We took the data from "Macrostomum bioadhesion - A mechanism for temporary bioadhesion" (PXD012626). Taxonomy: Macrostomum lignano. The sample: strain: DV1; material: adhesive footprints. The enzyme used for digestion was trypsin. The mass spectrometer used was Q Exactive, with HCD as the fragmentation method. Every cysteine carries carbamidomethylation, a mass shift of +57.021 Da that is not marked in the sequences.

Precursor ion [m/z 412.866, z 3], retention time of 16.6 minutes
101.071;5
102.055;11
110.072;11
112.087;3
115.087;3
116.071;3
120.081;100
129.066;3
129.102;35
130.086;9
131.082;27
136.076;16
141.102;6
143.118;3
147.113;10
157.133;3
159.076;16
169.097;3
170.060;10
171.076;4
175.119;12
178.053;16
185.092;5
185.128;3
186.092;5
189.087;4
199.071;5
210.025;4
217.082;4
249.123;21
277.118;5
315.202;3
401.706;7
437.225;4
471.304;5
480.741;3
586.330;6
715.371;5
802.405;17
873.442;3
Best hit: FESASEDRPAK
ID confidence: 99%
PTMs: none; Formula: C52H81N15O20; Theoretical neutral mass: 1235.5782 Da; Cleavages seen: 8 of 10; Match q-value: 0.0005; Observed mass: 1235.576 Da; Residues whose order the peaks leave open: F1-E2, P9-A10
Peaks accounted for: 147.113 y1 +K | 315.202 y3 +PA | 471.304 y4 +R | 586.330 y5 +D | 715.371 y6 +E | 802.405 y7 +S | 401.706 y7^2 | 873.442 y8 +A | 437.225 y8^2 | 480.741 y9^2 +S | 277.118 b2 +FE | 129.102 y1-H2O | 130.086 y1-NH3 | 249.123 a2 | 131.082 internal SA-CO | 141.102 internal PA-CO | 159.076 internal SA | 169.097 internal PA | 189.087 internal ES-CO | 199.071 internal ES-H2O | 217.082 internal ES | 102.055 immonium E | 112.087 immonium R-NH3 | 120.081 immonium F